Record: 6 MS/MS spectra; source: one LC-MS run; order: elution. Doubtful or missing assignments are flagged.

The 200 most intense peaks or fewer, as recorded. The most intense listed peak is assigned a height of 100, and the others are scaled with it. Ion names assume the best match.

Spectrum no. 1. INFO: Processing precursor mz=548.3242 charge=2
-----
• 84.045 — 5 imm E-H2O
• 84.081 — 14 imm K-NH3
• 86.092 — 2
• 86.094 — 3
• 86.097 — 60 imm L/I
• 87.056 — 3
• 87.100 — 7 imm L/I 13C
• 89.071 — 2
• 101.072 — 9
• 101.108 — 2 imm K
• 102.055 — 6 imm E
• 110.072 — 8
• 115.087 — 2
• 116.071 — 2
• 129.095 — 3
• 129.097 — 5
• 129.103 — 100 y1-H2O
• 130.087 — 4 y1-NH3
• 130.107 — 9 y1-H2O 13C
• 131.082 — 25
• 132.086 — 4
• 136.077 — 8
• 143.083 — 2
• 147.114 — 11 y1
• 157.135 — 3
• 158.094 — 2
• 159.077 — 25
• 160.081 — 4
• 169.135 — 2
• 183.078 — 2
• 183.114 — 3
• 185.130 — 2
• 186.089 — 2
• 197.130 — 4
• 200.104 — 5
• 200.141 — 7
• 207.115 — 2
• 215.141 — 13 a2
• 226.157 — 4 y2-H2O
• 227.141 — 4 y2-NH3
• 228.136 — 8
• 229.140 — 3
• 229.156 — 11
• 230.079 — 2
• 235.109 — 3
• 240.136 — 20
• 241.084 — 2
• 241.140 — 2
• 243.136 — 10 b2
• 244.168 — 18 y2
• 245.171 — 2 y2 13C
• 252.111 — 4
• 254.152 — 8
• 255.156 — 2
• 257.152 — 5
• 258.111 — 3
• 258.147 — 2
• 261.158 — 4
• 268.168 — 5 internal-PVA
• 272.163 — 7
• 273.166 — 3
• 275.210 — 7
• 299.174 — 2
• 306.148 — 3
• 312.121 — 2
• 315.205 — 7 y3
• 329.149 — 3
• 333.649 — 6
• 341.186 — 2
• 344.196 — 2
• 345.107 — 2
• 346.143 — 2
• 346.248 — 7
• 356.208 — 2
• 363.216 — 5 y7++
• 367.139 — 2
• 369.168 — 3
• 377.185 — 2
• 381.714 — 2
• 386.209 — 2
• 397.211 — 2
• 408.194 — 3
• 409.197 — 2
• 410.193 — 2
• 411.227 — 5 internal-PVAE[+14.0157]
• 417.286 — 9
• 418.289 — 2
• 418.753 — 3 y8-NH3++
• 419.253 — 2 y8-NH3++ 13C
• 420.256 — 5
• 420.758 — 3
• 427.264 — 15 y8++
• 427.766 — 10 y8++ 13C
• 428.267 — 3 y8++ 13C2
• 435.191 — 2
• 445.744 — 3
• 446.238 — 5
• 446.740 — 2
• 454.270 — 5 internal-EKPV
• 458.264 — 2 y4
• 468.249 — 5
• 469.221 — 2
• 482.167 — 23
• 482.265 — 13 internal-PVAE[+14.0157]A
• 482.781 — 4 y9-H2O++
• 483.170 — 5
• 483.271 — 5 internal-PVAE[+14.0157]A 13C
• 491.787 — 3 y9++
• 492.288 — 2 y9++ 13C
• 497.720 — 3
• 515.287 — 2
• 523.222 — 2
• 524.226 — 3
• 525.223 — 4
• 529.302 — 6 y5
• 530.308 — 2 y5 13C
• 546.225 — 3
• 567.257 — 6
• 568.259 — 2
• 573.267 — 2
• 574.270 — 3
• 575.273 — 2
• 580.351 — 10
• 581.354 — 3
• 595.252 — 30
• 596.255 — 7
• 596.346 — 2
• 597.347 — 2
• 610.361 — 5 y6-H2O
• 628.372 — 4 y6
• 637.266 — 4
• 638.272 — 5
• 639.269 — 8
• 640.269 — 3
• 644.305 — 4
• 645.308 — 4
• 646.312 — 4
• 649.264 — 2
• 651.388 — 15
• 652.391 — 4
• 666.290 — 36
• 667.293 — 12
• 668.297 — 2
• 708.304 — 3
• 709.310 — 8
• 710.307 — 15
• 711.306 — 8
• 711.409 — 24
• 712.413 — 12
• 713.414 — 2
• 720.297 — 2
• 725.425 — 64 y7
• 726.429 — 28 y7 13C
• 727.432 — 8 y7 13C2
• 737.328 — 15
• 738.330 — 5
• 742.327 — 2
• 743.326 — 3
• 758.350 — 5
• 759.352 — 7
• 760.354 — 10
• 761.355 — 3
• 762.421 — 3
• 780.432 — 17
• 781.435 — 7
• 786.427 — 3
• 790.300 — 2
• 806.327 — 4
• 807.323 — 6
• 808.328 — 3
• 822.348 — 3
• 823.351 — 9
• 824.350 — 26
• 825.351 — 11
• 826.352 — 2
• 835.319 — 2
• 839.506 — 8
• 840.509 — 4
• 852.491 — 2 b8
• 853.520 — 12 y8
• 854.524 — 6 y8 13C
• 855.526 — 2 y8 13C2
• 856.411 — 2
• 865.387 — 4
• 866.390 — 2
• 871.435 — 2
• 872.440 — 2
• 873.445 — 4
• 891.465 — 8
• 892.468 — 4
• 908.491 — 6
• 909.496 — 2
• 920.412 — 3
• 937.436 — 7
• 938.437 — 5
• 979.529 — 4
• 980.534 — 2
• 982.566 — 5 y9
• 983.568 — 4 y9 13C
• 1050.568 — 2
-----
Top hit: IEKPVAE[+14.0157]APK (confidence 90%)
Molecular formula: C50H86N12O15 | Intensity explained: 38% | Precursor neutral mass: 1094.634 Da

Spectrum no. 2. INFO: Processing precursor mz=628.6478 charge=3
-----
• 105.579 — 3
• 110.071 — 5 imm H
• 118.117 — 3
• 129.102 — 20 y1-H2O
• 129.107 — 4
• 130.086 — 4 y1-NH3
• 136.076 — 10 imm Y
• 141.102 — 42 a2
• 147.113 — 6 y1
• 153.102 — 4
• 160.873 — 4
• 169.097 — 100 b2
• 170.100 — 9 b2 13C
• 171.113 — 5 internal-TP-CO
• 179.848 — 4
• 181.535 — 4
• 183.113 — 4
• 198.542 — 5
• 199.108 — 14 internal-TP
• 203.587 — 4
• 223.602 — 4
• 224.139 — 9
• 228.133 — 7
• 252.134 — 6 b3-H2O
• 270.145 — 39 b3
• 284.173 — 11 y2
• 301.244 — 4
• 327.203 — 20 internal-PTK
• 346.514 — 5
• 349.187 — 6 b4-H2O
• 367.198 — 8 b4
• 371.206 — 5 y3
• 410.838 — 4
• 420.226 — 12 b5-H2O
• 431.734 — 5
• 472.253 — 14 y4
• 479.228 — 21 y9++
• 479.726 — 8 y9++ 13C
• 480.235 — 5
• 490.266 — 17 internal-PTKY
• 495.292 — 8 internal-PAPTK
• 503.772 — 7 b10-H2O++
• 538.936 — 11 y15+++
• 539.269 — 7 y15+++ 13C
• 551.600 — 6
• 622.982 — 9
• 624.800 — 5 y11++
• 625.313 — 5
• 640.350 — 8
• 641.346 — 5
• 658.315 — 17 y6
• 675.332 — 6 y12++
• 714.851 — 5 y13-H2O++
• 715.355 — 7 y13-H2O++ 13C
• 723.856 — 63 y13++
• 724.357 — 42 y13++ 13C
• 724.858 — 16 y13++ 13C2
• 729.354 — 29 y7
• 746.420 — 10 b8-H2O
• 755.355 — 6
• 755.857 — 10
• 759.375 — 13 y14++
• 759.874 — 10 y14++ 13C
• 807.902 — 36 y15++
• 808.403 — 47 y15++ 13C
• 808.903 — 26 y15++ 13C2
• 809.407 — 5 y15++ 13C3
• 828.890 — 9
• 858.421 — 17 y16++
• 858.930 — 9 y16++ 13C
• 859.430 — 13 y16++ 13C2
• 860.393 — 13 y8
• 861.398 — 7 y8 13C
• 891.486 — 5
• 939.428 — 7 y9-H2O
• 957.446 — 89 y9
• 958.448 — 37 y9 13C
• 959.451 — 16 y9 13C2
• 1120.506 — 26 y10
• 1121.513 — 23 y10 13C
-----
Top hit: [+26.0157]-AATPAPTKYPMAGETSHK (confidence 85%) / other (confidence 15%)
Intensity explained: 87% | Precursor neutral mass: 1882.922 Da

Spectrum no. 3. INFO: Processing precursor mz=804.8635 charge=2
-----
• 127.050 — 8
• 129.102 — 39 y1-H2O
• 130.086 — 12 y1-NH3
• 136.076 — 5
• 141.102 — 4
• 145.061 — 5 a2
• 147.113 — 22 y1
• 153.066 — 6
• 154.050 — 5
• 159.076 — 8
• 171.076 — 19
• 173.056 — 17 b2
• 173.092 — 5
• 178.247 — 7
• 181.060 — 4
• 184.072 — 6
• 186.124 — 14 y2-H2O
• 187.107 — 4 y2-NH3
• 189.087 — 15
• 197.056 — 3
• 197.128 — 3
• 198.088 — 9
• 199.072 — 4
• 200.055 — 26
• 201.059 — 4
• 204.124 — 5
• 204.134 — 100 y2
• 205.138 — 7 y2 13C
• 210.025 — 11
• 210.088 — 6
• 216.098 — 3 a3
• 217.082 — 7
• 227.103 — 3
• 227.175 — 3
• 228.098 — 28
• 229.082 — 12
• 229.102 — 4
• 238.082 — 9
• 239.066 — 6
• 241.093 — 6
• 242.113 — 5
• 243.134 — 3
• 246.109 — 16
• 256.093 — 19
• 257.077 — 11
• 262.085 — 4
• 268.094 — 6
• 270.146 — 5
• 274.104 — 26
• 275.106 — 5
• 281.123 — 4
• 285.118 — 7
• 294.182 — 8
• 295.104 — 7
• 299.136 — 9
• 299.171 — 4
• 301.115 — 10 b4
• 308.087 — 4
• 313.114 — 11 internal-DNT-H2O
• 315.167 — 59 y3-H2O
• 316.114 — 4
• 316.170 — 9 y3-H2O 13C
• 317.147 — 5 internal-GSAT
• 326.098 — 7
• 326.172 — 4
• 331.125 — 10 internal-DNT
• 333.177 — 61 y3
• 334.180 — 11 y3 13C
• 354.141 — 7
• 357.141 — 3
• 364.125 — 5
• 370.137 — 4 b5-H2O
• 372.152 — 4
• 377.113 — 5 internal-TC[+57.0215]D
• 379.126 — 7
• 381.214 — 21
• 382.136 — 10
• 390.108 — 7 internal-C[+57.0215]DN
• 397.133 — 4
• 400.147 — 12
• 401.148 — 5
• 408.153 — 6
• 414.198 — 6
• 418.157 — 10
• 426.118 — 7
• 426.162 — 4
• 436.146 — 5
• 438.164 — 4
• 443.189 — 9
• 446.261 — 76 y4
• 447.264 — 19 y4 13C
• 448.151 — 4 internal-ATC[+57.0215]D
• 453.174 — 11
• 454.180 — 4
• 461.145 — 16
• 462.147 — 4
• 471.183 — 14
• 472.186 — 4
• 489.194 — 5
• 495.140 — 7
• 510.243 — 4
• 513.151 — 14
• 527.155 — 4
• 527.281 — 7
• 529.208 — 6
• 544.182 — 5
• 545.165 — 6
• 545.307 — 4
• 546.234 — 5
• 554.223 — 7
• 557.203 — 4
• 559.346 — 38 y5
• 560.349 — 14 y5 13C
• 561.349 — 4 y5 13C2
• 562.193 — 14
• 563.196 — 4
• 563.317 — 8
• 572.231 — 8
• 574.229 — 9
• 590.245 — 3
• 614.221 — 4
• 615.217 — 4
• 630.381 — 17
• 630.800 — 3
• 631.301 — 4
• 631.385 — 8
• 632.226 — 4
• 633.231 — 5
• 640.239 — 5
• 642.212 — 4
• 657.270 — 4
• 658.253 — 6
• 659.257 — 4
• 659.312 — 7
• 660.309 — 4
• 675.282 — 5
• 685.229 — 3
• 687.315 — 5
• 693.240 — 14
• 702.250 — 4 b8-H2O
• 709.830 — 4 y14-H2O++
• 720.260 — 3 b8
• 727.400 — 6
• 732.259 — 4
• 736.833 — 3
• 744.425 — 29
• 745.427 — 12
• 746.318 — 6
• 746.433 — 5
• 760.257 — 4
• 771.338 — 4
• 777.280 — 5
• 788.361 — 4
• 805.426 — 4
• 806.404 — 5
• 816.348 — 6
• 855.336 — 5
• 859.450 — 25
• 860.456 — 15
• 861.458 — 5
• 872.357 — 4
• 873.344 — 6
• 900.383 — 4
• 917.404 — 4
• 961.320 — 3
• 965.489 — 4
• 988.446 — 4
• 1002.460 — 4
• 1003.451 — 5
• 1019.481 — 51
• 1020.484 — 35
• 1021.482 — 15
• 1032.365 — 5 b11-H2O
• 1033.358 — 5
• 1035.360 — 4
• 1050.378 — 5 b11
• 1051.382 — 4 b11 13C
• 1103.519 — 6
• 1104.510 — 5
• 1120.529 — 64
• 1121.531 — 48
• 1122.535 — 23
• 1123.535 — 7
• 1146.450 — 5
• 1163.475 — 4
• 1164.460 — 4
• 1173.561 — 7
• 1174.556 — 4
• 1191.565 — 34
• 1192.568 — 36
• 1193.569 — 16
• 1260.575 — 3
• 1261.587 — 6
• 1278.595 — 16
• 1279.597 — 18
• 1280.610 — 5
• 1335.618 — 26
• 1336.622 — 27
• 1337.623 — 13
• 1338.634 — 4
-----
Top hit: GN[+0.9840]AGSATC[+57.0215]DNTLLEGK (confidence 45%) / GN[+0.9840]AGSTAC[+57.0215]DNTLLEGK (confidence 40%)
Precursor neutral mass: 1607.712 Da

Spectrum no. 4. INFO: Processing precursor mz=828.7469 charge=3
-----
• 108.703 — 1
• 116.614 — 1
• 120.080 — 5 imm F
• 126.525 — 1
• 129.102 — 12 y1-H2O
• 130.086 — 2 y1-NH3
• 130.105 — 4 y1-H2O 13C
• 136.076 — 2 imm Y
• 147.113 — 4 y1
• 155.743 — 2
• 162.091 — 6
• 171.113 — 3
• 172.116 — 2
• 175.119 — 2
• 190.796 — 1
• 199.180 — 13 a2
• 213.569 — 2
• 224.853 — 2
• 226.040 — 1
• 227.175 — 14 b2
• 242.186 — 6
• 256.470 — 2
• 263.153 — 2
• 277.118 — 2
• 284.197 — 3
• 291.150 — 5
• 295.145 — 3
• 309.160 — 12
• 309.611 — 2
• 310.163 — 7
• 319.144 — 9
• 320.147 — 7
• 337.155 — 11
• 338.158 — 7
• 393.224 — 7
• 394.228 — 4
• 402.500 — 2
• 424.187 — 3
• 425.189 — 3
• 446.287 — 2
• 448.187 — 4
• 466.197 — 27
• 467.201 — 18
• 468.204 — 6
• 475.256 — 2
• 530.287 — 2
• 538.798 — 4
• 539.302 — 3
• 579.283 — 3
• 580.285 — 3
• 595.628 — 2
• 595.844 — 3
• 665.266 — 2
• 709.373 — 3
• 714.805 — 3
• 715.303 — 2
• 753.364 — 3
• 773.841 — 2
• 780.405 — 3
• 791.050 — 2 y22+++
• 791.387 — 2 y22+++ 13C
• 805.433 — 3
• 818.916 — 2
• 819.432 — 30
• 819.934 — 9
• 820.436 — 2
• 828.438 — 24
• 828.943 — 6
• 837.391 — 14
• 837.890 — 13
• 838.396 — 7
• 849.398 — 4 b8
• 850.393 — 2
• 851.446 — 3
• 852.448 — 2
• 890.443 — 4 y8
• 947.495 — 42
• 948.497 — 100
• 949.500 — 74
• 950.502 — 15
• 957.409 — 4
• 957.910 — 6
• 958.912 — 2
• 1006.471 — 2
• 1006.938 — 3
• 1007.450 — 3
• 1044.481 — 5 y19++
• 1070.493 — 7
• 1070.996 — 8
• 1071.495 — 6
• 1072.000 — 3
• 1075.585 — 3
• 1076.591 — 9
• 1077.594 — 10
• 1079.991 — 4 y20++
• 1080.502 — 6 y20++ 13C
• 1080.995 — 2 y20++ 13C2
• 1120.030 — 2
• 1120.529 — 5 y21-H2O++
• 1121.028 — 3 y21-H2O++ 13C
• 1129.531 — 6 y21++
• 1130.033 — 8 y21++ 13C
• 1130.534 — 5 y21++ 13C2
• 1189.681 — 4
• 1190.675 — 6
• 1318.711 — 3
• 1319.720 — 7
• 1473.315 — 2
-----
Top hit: IIVAGLEDPGPAYFIASEEEVVK with a calcium ion in place of two protons (+37.947 Da) (unlocalised) (confidence 40%) / other (confidence 60%)
Precursor neutral mass: 2483.219 Da

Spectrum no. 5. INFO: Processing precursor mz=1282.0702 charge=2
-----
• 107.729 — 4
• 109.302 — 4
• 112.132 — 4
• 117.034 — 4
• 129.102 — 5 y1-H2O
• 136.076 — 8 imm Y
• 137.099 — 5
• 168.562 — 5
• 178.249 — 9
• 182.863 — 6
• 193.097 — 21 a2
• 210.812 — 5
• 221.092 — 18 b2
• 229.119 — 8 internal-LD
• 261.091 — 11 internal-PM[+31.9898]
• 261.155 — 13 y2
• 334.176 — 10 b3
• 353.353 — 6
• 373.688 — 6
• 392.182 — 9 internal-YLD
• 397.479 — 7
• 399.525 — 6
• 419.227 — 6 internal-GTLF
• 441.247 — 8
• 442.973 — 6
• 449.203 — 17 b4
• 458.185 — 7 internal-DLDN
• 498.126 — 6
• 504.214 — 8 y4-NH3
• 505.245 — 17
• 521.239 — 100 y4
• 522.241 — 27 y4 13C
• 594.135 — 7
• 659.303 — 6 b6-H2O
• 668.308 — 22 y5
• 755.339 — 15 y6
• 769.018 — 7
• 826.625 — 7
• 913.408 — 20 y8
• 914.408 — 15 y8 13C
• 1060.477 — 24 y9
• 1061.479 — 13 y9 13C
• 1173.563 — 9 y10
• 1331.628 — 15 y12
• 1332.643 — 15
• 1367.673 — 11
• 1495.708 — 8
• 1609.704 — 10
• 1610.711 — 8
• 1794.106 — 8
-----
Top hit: GYLDLDNYDYGTLFGTSFPM[+31.9898]NK (confidence 85%) / other (confidence 15%)
Molecular formula: C116H163N25O39S | Intensity explained: 68% | Precursor neutral mass: 2562.126 Da

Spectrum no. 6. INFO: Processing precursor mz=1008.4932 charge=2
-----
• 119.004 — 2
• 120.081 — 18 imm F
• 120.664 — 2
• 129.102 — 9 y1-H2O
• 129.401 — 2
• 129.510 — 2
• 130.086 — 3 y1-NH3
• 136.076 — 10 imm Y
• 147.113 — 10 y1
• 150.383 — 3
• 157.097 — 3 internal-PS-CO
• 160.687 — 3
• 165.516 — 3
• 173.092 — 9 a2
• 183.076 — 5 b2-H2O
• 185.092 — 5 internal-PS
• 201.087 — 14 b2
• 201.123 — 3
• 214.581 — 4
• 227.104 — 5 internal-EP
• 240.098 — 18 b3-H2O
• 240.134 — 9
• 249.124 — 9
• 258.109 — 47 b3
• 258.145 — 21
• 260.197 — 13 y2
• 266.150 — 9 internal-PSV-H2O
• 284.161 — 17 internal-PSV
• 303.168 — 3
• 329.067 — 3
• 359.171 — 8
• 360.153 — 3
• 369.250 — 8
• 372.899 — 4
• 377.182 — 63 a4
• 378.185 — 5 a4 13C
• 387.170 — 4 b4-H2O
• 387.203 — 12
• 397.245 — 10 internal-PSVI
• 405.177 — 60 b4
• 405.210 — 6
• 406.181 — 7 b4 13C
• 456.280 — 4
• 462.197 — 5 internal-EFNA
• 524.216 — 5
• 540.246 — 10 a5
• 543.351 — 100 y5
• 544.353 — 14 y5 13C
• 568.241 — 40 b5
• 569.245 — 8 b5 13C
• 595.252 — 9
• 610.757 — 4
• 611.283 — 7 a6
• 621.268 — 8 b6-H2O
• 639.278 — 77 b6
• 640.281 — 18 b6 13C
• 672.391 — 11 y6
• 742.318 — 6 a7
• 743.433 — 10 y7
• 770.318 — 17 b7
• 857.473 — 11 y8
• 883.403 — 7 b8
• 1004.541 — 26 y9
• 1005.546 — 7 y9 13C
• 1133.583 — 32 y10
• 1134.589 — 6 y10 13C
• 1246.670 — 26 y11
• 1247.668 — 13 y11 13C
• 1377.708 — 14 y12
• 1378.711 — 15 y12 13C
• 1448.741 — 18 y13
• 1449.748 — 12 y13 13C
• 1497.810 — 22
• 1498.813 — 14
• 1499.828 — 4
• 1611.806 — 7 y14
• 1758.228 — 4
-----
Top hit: [+26.0157]-SSGFYAMLEFNAEPSVIK (confidence 90%)
Intensity explained: 83% | Precursor neutral mass: 2014.972 Da

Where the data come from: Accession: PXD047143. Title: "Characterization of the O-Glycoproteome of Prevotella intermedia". The sample was obtained from Prevotella intermedia ATCC 25611 = DSM 20706. The enzyme used for digestion was trypsin. Data acquired on Orbitrap Fusion Lumos.